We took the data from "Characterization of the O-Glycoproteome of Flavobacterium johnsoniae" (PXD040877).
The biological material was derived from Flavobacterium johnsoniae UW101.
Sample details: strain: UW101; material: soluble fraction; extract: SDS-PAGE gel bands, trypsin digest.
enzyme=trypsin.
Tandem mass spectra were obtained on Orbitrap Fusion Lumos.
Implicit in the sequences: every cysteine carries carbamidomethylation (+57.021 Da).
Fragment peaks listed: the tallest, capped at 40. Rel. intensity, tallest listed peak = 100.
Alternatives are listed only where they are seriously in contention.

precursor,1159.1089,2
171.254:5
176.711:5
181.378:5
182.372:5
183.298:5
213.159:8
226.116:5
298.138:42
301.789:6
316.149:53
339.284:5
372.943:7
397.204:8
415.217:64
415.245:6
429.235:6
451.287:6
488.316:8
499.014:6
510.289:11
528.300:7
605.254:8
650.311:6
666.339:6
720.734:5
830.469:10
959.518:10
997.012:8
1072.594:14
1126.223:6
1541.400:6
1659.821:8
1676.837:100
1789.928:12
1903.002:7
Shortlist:
  DSIVIIPTYNEIENVESIIR [good, 90%]
Formula: C103H169N25O35; Precursor mass error: -7.8 ppm; Share of listed intensity explained: 78%; Neutral mass: 2316.203 Da; Specificity: one end was not made by the enzyme
Interpreted peaks: 488.316 y4, 830.469 y7 +NVE, 959.518 y8 +E, 1072.594 y9 +I, 1676.837 y14, 1789.928 y15 +I, 1903.002 y16 +I, 316.149 b3 +DSI, 415.217 b4 +V, 528.300 b5 +I, 1659.821 y14-17, 298.138 b3-18, 397.204 b4-18, 510.289 b5-18, 213.159 internal-IV, 429.235 internal-VESI, 605.254 internal-PTYNE